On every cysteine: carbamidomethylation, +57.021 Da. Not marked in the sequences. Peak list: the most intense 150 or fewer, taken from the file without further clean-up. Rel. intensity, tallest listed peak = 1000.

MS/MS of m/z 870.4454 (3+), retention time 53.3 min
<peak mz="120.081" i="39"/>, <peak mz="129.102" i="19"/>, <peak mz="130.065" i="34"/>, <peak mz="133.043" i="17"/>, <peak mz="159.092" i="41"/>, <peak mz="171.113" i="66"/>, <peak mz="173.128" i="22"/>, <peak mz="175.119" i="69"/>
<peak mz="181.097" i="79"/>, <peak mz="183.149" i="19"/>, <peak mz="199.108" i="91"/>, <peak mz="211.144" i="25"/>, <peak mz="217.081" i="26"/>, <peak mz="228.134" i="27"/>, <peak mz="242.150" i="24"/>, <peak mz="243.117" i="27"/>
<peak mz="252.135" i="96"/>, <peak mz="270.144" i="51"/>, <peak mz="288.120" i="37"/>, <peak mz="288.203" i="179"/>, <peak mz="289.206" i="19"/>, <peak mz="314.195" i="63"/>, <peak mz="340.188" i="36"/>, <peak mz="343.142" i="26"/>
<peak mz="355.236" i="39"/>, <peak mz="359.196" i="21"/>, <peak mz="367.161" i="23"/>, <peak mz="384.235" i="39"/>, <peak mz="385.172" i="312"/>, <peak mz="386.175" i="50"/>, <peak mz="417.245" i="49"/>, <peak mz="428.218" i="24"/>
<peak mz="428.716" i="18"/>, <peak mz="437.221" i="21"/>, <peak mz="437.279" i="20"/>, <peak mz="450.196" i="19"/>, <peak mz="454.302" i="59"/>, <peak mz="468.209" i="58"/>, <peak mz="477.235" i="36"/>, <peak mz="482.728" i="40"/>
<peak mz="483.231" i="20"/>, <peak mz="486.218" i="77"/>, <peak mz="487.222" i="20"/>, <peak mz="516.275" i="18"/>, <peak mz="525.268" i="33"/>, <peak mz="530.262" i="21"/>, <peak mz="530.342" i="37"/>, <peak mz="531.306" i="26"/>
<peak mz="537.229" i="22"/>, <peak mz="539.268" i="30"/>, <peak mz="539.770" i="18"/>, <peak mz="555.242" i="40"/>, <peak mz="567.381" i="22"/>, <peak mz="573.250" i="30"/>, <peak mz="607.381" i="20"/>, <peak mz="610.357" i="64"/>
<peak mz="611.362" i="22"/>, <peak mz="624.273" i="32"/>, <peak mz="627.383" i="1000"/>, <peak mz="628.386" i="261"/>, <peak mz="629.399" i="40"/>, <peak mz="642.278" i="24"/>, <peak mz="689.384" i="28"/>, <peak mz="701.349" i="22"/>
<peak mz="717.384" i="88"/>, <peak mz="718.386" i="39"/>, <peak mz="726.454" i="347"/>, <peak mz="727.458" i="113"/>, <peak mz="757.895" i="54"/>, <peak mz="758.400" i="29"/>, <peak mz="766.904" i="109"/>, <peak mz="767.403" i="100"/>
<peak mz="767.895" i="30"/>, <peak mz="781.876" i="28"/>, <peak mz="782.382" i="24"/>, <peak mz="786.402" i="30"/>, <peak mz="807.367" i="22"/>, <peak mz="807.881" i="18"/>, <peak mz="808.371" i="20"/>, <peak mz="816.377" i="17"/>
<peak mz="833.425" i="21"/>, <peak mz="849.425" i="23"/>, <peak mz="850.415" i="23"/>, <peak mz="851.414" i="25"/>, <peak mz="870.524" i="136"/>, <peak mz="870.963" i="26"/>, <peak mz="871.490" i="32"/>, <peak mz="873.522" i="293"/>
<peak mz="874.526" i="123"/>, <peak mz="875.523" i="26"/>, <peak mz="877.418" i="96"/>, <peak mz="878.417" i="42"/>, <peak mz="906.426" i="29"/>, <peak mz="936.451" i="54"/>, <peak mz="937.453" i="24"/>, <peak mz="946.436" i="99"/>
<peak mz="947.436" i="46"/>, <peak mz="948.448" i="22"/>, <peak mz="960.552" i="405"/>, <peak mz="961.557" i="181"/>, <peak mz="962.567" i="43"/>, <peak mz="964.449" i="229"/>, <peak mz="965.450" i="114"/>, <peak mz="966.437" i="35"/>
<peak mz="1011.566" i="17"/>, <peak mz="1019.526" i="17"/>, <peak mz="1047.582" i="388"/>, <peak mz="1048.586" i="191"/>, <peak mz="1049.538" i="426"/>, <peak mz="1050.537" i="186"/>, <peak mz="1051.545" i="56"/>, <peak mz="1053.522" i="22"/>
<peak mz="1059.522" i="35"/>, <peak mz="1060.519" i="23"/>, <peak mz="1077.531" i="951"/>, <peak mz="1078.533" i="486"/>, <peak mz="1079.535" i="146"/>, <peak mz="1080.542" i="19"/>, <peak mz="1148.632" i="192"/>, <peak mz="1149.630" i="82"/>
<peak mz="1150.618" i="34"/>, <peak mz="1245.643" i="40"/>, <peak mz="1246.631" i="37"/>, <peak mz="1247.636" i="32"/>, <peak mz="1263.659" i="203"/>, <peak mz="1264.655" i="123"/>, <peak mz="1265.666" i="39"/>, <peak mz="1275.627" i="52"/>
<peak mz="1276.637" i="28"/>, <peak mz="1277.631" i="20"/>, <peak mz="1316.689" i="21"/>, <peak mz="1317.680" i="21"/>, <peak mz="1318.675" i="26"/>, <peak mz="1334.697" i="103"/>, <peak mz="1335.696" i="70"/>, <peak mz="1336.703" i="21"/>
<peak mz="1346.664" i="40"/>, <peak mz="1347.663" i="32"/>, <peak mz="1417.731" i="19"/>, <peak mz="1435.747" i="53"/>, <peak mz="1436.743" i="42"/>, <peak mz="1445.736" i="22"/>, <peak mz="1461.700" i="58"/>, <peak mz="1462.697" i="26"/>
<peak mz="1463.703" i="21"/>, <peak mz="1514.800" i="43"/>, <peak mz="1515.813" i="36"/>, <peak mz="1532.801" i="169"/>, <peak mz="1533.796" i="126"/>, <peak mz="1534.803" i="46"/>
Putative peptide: GAVRFWCSLPTADTSSFVPLELR (prob. 99%)
Elemental formula: C118H181N31O34S | Explained intensity: 88% | Precursor neutral mass: 2608.314 Da
Assignments: 120.081 = imm. F, 133.043 = imm. C(cam), 159.092 = imm. W, 171.113 = internal-AV, 175.119 = y1, 181.097 = internal-PT-H2O, 183.149 = internal-LP-CO, 199.108 = internal-PT, 211.144 = internal-LP, 217.081 = internal-DT, 228.134 = b3, 252.135 = internal-PTA-H2O, 270.144 = internal-PTA, 288.120 = internal-TAD, 288.203 = y2, 289.206 = y2 M+1, 314.195 = y5^2, 340.188 = internal-PLE, 359.196 = b6^2, 384.235 = b4, 385.172 = internal-PTAD, 386.175 = internal-PTAD M+1, 417.245 = y3, 482.728 = b8^2, 483.231 = b8^2 M+1, 486.218 = internal-PTADT, 487.222 = internal-PTADT M+1, 530.262 = b9-H2O^2, 531.306 = b5, 539.268 = b9^2, 539.770 = b9^2 M+1, 573.250 = internal-PTADTS, 610.357 = y5-NH3, 611.362 = y5-NH3 M+1, 627.383 = y5, 628.386 = y5 M+1, 689.384 = a6, 717.384 = b6, 718.386 = b6 M+1, 726.454 = y6, 727.458 = y6 M+1, 757.895 = y14-H2O^2, 758.400 = y14-H2O^2 M+1, 766.904 = y14^2, 767.403 = y14^2 M+1, 781.876 = b14^2, 782.382 = b14^2 M+1, 816.377 = b15-H2O^2, 849.425 = a7, 873.522 = y7, 874.526 = y7 M+1, 875.523 = y7 M+2, 877.418 = b7, 878.417 = b7 M+1, 936.451 = a8, 937.453 = a8 M+1, 946.436 = b8-H2O, 947.436 = b8-H2O M+1, 960.552 = y8, 961.557 = y8 M+1, 962.567 = y8 M+2, 964.449 = b8, 965.450 = b8 M+1, 1047.582 = y9, 1048.586 = y9 M+1, 1049.538 = a9, 1050.537 = a9 M+1, 1051.545 = a9 M+2, 1059.522 = b9-H2O, 1060.519 = b9-H2O M+1, 1077.531 = b9, 1078.533 = b9 M+1, 1079.535 = b9 M+2, 1080.542 = b9 M+3, 1148.632 = y10, 1149.630 = y10 M+1, 1245.643 = y11-H2O, 1246.631 = y11-NH3, 1247.636 = a11, 1263.659 = y11, 1264.655 = y11 M+1, 1265.666 = y11 M+2, 1275.627 = b11, 1276.637 = b11 M+1, 1277.631 = b11 M+2, 1316.689 = y12-H2O, 1318.675 = a12, 1334.697 = y12, 1335.696 = y12 M+1, 1336.703 = y12 M+2, 1346.664 = b12, 1347.663 = b12 M+1, 1417.731 = y13-H2O, 1435.747 = y13, 1436.743 = y13 M+1, 1461.700 = b13, 1462.697 = b13 M+1, 1463.703 = b13 M+2, 1514.800 = y14-H2O, 1515.813 = y14-H2O M+1, 1532.801 = y14, 1533.796 = y14 M+1, 1534.803 = y14 M+2

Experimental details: The sample: run type: standard. Acquired with HCD fragmentation. No biological sample was used; the peptides were synthesised.